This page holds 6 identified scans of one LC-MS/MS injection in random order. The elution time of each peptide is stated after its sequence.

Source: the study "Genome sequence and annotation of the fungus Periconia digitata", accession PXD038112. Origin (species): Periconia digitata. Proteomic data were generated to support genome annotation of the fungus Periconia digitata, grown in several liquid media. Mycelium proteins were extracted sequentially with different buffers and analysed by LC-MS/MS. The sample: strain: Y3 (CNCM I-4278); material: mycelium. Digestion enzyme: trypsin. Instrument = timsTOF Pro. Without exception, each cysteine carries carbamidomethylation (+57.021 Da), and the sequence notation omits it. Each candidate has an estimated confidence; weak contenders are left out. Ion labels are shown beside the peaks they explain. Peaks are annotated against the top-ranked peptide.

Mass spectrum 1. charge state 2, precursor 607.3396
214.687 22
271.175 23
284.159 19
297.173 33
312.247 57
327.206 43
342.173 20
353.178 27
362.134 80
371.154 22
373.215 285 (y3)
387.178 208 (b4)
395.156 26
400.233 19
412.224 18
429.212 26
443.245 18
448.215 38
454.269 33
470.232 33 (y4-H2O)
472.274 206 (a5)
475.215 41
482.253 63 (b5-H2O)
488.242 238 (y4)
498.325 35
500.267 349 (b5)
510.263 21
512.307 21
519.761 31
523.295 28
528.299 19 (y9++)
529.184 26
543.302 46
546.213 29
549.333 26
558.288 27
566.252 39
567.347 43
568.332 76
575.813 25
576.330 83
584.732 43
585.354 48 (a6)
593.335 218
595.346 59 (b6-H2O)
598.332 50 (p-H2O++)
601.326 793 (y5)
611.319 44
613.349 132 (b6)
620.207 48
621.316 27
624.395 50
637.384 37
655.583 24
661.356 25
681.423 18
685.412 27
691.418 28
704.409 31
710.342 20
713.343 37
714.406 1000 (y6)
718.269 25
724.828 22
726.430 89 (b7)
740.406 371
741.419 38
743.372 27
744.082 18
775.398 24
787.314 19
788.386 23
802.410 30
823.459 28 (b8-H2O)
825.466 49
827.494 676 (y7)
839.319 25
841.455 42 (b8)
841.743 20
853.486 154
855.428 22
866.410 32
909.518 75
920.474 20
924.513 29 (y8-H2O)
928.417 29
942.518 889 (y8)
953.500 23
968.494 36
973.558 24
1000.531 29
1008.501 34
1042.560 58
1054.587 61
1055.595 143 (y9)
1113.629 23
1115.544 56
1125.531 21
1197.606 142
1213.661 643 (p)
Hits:
1) TGLDLILDPTR [99%]
Further peaks fit a co-eluting peptide: VDM(ox)IFASFIR (2+, m/z 607.81): b3 362.134, b4 475.215, y5 593.335, y6 740.406, y7 853.486, y9 1115.544
RT: 35.7 min

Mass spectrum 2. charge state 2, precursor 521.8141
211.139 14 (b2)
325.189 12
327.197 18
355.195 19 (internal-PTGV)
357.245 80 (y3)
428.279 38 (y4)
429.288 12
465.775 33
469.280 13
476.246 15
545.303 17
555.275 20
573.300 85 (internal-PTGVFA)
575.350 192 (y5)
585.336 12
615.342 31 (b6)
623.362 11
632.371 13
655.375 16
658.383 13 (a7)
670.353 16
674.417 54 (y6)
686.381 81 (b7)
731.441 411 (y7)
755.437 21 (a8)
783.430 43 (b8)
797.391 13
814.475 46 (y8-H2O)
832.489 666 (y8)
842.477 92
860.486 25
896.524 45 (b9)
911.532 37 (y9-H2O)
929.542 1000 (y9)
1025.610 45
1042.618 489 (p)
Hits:
1) LPTGVFAPIK [99%]
RT: 29.7 min

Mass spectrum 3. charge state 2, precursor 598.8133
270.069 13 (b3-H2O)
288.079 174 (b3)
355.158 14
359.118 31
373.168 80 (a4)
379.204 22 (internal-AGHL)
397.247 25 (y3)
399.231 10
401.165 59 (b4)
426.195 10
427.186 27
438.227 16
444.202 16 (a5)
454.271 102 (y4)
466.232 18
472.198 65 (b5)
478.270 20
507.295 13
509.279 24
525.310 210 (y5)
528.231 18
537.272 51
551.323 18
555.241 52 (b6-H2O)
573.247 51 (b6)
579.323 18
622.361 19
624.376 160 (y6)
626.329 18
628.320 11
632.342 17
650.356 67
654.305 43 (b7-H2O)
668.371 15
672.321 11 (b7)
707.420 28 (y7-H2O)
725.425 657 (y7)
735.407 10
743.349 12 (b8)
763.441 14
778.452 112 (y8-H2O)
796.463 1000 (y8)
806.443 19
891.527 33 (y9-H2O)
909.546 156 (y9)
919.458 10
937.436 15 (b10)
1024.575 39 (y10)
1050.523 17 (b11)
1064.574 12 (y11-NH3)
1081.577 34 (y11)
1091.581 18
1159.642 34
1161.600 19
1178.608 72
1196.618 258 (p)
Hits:
1) DGDIATVAGHLK [99%]
RT: 20.3 min

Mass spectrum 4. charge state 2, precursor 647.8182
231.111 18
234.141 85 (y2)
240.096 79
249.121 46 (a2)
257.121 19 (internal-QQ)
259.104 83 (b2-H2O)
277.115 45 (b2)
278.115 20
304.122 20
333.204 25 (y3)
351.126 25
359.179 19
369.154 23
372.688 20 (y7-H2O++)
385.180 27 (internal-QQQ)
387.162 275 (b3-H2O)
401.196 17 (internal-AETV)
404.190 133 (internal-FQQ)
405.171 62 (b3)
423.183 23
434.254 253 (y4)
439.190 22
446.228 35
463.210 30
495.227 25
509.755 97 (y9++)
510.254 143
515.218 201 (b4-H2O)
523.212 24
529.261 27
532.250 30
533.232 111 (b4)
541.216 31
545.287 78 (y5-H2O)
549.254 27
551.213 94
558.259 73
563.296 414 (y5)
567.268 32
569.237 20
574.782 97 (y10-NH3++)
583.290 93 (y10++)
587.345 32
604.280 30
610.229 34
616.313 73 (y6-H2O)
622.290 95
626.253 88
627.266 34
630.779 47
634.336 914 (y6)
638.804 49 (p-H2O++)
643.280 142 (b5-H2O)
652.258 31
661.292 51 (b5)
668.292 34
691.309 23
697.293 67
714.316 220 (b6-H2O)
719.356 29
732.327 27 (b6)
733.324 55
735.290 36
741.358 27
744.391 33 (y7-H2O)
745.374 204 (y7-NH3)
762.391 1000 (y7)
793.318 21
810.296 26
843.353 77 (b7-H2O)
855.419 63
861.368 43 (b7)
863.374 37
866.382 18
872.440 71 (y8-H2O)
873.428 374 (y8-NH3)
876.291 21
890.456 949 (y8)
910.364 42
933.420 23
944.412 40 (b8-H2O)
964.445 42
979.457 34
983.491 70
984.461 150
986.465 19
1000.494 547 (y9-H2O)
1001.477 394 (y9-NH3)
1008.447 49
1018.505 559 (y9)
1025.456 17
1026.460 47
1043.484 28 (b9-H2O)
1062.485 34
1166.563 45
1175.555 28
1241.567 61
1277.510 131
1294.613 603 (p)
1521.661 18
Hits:
1) EFQQQAETVSK [99%]
RT: 11.2 min

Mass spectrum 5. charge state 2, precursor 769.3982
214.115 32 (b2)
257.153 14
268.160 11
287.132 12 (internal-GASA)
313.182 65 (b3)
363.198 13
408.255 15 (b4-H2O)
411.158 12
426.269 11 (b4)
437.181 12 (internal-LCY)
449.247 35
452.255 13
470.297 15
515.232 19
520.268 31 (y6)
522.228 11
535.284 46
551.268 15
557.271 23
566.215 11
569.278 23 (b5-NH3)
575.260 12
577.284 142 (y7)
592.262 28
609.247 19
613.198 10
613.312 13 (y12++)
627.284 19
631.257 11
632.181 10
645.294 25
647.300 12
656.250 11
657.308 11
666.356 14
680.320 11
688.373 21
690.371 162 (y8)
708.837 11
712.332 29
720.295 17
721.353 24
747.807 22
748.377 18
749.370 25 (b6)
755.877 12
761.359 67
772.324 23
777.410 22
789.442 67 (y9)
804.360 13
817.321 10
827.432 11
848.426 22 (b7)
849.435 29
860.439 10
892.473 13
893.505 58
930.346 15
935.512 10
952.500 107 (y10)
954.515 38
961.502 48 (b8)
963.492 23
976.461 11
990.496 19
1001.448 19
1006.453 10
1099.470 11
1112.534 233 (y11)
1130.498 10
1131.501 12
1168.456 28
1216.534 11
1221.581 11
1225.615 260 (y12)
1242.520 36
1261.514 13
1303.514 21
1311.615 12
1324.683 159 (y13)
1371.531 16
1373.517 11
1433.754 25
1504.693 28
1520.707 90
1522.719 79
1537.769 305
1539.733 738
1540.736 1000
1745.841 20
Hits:
1) NVVLCYVLGASASGK [99%]
RT: 33.4 min

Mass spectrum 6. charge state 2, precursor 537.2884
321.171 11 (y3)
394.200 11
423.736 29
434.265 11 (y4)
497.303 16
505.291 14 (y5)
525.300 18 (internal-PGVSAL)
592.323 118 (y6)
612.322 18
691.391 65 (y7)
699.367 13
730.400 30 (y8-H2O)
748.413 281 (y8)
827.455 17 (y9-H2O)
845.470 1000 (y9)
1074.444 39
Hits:
1) DLPGVSALSSK [99%]
RT: 27.7 min